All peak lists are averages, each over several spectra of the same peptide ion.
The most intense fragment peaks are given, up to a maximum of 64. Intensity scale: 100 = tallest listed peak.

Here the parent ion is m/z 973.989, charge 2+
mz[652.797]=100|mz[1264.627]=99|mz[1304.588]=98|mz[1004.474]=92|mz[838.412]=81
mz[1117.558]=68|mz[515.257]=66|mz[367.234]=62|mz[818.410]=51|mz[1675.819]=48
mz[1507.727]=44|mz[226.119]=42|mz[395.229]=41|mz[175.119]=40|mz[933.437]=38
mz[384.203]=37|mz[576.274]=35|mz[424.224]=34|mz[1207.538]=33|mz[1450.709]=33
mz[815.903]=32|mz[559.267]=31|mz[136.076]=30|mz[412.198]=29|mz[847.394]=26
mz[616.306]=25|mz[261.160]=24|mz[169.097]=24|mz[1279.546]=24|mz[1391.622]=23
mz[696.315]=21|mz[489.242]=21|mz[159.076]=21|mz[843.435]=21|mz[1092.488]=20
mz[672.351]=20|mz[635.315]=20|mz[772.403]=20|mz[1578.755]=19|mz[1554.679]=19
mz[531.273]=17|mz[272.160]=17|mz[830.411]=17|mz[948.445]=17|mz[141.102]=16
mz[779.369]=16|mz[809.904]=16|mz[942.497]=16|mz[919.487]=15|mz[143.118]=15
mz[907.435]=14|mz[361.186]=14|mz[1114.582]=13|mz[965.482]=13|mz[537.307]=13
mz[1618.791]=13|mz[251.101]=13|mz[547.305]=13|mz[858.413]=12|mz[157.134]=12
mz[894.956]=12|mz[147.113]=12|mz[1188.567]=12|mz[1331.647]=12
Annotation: {"y1+ +K": 147.11, "y5+": 547.31, "y8+ +WSV": 919.49, "y15-NH3++": 815.90, "a2+": 157.13, "a3+": 272.16, "p-NH3++": 965.48}
Top candidate: ALN(deam)ADDGKEIWSVSLAEK [low, 60%]

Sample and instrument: The biological material was derived from Escherichia coli. Acquired with HCD fragmentation.